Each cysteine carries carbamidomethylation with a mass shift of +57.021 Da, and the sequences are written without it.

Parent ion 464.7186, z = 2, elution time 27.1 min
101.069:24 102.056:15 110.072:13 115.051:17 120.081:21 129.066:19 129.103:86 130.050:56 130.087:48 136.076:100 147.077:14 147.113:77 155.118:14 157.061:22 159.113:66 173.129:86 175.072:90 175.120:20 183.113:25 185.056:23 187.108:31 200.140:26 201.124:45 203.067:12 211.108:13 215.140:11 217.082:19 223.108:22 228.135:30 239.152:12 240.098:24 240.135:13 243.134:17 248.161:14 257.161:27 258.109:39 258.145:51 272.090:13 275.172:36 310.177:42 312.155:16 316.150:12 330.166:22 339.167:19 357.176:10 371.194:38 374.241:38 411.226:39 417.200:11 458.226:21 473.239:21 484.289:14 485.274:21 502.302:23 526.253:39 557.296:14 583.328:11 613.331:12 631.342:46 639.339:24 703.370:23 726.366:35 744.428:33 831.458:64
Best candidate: DSSLDTYK (0.99)
Modifications: none
Elemental formula: C39H61N9O17
Bonds covered: 6 of 7
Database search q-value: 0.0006
Peak identities: [(147.113, "y1+"), (310.177, "y2+"), (411.226, "y3+"), (526.253, "y4+"), (639.339, "y5+"), (726.366, "y6+"), (203.067, "b2+"), (129.103, "y1-H2O+"), (130.087, "y1-NH3+"), (185.056, "b2-H2O+"), (272.090, "b3-H2O+"), (175.072, "a2+"), (312.155, "internal LDT-H2O"), (316.150, "internal SLD"), (330.166, "internal LDT"), (417.200, "internal SLDT"), (136.076, "imm(Y)")]

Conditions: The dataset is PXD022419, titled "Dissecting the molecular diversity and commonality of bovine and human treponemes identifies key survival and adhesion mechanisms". The sample: material: cell pellet. Proteins were proteolysed with trypsin. Instrument of acquisition: Q Exactive.